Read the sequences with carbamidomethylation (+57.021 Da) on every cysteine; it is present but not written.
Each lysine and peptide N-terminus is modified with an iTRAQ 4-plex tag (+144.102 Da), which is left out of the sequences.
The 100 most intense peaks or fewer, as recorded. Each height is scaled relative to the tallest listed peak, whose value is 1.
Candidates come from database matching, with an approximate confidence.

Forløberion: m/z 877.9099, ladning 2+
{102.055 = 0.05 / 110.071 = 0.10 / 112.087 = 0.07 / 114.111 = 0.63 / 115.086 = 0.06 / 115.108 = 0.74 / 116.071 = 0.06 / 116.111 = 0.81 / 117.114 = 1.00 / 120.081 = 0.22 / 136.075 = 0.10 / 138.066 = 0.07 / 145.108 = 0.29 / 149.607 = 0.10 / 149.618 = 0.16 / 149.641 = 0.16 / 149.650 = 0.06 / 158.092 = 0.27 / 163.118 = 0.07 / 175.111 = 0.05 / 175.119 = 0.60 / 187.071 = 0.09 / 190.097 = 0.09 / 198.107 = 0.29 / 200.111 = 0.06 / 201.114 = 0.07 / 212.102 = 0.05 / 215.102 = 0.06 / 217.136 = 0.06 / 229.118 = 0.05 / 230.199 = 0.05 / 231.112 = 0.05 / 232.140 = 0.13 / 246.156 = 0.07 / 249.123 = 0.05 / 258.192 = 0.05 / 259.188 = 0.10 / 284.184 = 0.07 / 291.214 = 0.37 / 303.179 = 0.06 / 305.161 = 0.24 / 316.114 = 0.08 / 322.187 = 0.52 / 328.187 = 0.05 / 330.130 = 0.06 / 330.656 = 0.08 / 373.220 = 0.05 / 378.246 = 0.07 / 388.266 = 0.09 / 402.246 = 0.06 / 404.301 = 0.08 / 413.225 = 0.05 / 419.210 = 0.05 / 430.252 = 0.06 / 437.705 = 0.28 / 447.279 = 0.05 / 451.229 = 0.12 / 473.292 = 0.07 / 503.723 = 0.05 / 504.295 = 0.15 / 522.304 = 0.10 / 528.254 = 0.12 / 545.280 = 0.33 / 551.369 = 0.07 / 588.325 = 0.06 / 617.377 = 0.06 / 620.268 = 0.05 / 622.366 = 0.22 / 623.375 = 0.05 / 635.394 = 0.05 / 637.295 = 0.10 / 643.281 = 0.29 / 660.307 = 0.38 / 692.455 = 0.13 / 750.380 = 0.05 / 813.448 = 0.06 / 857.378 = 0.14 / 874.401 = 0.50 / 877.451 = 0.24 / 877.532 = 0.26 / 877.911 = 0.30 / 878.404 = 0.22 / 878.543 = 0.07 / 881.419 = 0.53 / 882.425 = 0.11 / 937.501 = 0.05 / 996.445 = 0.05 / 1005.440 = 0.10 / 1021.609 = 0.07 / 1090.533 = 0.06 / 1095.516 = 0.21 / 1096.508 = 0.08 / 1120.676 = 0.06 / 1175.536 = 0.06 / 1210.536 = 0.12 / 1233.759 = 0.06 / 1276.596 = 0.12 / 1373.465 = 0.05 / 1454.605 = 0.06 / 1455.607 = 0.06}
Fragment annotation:
y1 +R	175.119
y2 +F	322.187
y3 +E	451.229
y5 +GE	637.295
y6 +L	750.380
y7 +M	881.419
y8 +D	996.445
y9 +V	1095.516
y10 +D	1210.536
y12 +ED	1454.605
b2 +RE	430.252
b3 +D	545.280
b4 +D	660.307
b6 +VD	874.401
b6^2	437.705
b7 +M	1005.440
b9 +LG	1175.536
y1-NH3	158.092
y2-NH3	305.161
y5-NH3	620.268
b2-NH3	413.225
b3-NH3	528.254
b4-NH3	643.281
b6-NH3	857.378
prec^2	877.911
int GE	187.071
int DV	215.102
int GEE	316.114
int DDV	330.130
E immonium	102.055
R-NH3 immonium	112.087
F immonium	120.081
intact tag	145.108
reporter	114.111
reporter	115.108
reporter	116.111
reporter	117.114
y7+i	882.425
y12+i	1455.607
Top hit: REDDVDMLGEEFR
Posterior probability: 0.99
Mods: only the fixed ones | Chemical formula: C70[13C]3H115N20[15N]O27S | Error: -0.6 ppm | Share of listed intensity explained: 63% | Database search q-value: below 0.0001 | Species: Mus musculus | Order taken from the database: none

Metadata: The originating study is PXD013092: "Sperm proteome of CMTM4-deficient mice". Source organism: Mus musculus. Sample conditions: material: sperm; itraq mix: Cmtm4 knockout and wild type. The digestion used trypsin. The data come from Q Exactive.